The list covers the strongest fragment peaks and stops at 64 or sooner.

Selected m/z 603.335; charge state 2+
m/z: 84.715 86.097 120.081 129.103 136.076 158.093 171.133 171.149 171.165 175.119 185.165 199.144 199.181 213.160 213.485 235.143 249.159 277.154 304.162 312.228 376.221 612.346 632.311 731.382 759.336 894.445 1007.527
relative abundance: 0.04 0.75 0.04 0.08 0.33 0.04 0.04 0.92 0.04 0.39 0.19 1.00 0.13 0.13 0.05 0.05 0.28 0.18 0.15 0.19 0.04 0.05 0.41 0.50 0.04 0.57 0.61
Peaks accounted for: [(199.14, "b2"), (171.15, "a2"), (86.10, "imm L/I"), (1007.53, "y8"), (894.45, "y7"), (731.38, "y6"), (632.31, "y5"), (175.12, "y1"), (136.08, "imm Y"), (249.16, "internal LY-CO"), (185.17, "internal VL-CO"), (312.23, "b3"), (277.15, "internal LY"), (213.16, "internal VL"), (376.22, "internal VLY"), (158.09, "y1-NH3")]
First choice: VVLYVNQNTR (secure)
Theoretical neutral mass: 1204.6564 Da
Bonds covered: 5 of 9
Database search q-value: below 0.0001
Precursor neutral mass: 1204.655 Da

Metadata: Material from Microbacterium sp. was analysed. The sample: strain: HG3. Proteolysis: trypsin. Instrument of acquisition: Q Exactive HF.